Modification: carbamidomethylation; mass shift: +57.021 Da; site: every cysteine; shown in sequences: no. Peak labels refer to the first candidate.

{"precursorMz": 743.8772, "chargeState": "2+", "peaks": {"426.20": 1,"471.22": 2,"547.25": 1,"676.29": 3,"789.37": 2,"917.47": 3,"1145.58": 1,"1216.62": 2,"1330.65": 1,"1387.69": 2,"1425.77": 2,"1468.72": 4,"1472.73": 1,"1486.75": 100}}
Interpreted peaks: 1486.75: precursor, 917.47: y7, 676.29: y5, 789.37: y6, 1387.69: y12, 1216.62: y10, 471.22: b5, 1330.65: y11, 547.25: y4, 1145.58: y9
Matches: {"VGNAEVKLEEENR": 0.90}
Theoretical neutral mass: 1485.7423 Da; Error: -1.7 ppm; Intensity explained: 93%; Bonds covered: 9 of 12; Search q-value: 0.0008; Protein match: B-cell receptor-associated protein 31 (BCAP31, P51572); Organism: Homo sapiens; Precursor neutral mass: 1485.740 Da

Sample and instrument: Biological source: Homo sapiens. Digestion of the proteins employed trypsin. The spectra were recorded on Q Exactive. Fragments with a clear isotope pattern were recalculated as singly charged ions.